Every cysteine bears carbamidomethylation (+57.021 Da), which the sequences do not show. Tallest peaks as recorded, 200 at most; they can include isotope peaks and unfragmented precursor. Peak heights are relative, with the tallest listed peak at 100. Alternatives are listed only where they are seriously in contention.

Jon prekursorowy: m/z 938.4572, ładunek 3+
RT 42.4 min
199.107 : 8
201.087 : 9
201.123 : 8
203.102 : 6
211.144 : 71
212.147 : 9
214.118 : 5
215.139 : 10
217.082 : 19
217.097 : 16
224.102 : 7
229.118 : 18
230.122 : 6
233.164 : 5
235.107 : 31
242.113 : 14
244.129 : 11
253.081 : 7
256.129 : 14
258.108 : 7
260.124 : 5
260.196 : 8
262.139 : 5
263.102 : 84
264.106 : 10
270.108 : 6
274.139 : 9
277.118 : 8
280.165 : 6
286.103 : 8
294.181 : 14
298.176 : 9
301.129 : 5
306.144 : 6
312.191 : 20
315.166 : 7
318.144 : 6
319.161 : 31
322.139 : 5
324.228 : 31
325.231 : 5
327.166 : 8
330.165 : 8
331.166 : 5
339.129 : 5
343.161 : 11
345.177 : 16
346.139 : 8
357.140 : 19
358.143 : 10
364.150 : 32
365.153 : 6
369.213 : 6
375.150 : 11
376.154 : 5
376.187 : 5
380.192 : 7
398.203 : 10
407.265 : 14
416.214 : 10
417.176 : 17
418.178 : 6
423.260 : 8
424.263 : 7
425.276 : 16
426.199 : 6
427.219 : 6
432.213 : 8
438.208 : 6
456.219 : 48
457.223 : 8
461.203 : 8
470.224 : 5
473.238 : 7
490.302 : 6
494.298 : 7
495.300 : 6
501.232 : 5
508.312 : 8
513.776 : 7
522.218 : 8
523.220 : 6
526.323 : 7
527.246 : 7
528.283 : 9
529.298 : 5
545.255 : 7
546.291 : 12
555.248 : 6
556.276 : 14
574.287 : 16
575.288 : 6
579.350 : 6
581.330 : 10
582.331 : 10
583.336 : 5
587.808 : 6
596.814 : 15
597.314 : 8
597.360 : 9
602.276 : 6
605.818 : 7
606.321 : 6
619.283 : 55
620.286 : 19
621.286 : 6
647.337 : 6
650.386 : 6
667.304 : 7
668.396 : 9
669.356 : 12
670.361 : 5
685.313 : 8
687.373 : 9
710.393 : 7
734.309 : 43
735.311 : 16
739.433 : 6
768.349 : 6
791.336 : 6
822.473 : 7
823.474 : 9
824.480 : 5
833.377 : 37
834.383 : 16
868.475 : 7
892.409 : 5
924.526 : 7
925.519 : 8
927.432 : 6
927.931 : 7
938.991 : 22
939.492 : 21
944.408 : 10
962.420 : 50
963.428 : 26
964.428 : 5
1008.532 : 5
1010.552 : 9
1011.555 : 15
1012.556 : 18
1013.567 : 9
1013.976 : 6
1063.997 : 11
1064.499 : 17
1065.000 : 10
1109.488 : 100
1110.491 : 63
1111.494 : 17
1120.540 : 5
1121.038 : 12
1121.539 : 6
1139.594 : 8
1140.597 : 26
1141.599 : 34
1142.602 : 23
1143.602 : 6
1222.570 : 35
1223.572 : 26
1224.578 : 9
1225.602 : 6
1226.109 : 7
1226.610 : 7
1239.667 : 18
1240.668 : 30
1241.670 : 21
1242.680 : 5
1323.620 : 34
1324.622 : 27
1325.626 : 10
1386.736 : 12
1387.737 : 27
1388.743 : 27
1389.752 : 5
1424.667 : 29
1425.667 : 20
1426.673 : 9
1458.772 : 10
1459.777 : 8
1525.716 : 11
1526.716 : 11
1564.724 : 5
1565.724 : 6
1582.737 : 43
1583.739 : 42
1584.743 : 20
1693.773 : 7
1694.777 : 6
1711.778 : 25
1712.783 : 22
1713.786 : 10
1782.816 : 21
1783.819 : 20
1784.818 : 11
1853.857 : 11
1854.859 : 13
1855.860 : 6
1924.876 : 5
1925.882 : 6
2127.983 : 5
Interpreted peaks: internal-TP 199.107 | internal-AE 201.087 | internal-TT 203.102 | internal-PI 211.144 | internal-PI isotope 212.147 | internal-AAA 214.118 | internal-IT 215.139 | internal-DT 217.082 | a2 235.107 | internal-GTT-H2O 242.113 | y2-H2O 244.129 | internal-TTA-H2O 256.129 | internal-AEG 258.108 | internal-GTT 260.124 | y2 262.139 | b2 263.102 | b2 isotope 264.106 | internal-TTA 274.139 | internal-FE 277.118 | internal-TPI-H2O 294.181 | internal-YH 301.129 | internal-TPI 312.191 | internal-TAAA 315.166 | y3 319.161 | internal-PII 324.228 | internal-PII isotope 325.231 | internal-AAAE 343.161 | internal-TTAA 345.177 | b3-H2O 346.139 | b3 364.150 | b3 isotope 365.153 | internal-FEV 376.187 | internal-TPII 425.276 | internal-DTPI 427.219 | y4-H2O 438.208 | y4 456.219 | y4 isotope 457.223 | b4 461.203 | internal-PIITT 526.323 | a5 546.291 | y9++ 555.248 | b5-H2O 556.276 | b5 574.287 | b5 isotope 575.288 | internal-PIITTA 597.360 | y5 619.283 | y5 isotope 620.286 | y5 2nd isotope 621.286 | b6-H2O 669.356 | b6-H2O isotope 670.361 | b6 687.373 | y6 734.309 | y6 isotope 735.311 | y7 833.377 | y7 isotope 834.383 | y17++ 927.432 | y17++ isotope 927.931 | y8-H2O 944.408 | y8 962.420 | y8 isotope 963.428 | y8 2nd isotope 964.428 | y20++ 1063.997 | y20++ isotope 1064.499 | y20++ 2nd isotope 1065.000 | y9 1109.488 | y9 isotope 1110.491 | y9 2nd isotope 1111.494 | y21++ 1120.540 | y21++ isotope 1121.038 | y21++ 2nd isotope 1121.539 | y10 1222.570 | y10 isotope 1223.572 | y10 2nd isotope 1224.578 | y23++ 1225.602 | y23++ isotope 1226.109 | y23++ 2nd isotope 1226.610 | y11 1323.620 | y11 isotope 1324.622 | y11 2nd isotope 1325.626 | y12 1424.667 | y12 isotope 1425.667 | y12 2nd isotope 1426.673 | y13 1525.716 | y13 isotope 1526.716 | y14-H2O 1564.724 | y14-H2O isotope 1565.724 | y14 1582.737 | y14 isotope 1583.739 | y14 2nd isotope 1584.743 | y15-H2O 1693.773 | y15-H2O isotope 1694.777 | y15 1711.778 | y15 isotope 1712.783 | y15 2nd isotope 1713.786 | y16 1782.816 | y16 isotope 1783.819 | y16 2nd isotope 1784.818 | y17 1853.857 | y17 isotope 1854.859 | y17 2nd isotope 1855.860 | y18 1924.876 | y18 isotope 1925.882
Hits:
1. FDTPIITTAAAEGTTTLFEVDYHGDK: 99%
Calculated monoisotopic mass: 2812.3443 Da
Matched intensity: 65%
Backbone bonds with an ion: 22 of 25
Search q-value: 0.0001
Protein's organism: Coprothermobacter proteolyticus
Measured neutral mass: 2812.350 Da
Order taken from the database: F1-D2, D25-K26
Probably mixed in: IDTSAFVESTLQSAYIK, 2+, precursor 936.98. Ions: b2 229.118 | y2 260.196 | b3 330.165 | y3 423.260 | y4 494.298 | y5 581.330 | y7 822.473 | y9 1010.552 | y10 1139.594

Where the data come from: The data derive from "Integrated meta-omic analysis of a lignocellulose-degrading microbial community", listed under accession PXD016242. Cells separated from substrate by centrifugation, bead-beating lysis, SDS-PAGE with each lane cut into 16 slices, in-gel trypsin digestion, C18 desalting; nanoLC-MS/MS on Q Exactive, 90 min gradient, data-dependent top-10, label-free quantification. Conditions of this sample: organism: SEM1b microbial consortium (Ruminiclostridium thermocellum, Coprothermobacter proteolyticus, Methanothermobacter thermautotrophicus and others); material: cells from culture; medium: spruce cellulose medium; time: 18 h. The enzyme used for digestion was trypsin. Fragmentation by HCD; spectra measured on Q Exactive.